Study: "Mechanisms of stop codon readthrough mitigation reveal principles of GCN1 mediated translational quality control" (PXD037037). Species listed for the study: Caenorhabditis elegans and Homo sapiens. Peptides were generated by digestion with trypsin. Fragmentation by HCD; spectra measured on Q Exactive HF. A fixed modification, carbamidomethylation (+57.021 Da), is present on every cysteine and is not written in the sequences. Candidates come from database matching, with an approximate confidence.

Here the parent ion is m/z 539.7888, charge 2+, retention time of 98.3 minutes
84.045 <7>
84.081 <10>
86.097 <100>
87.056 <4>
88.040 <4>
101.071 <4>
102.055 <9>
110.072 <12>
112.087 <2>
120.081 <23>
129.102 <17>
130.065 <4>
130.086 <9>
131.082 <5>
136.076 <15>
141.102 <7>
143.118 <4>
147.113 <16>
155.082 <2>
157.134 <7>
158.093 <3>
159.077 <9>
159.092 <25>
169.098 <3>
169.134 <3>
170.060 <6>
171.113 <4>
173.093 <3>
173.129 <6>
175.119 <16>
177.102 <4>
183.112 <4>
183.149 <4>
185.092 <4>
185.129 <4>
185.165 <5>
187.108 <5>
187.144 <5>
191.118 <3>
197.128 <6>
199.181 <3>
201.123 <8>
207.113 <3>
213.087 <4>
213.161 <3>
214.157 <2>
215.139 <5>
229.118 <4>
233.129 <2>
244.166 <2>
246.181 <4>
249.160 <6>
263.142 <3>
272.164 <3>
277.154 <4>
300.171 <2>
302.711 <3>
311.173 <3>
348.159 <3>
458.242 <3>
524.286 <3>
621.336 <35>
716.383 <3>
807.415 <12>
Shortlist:
* SAIWPSYVR - firm, 99%
Mods: none | Mass error: +2.1 ppm | Matched intensity: 51% | Backbone bonds with an ion: 5 of 8 | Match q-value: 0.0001 | Protein's organism: Caenorhabditis elegans | Measured neutral mass: 1077.563 Da
Peak annotations: 86.097 [Imm-L/I], 112.087 [Imm-R-NH3], 131.082 [a2], 136.076 [Imm-Y], 157.134 [internal AI-CO], 158.093 [y1-NH3], 159.077 [b2], 159.092 [Imm-W], 175.119 [y1], 185.092 [internal PS], 185.129 [internal AI], 244.166 [a3], 272.164 [b3], 300.171 [internal IW], 311.173 [y5 2+], 348.159 [internal PSY], 458.242 [b4], 524.286 [y4], 621.336 [y5], 807.415 [y6]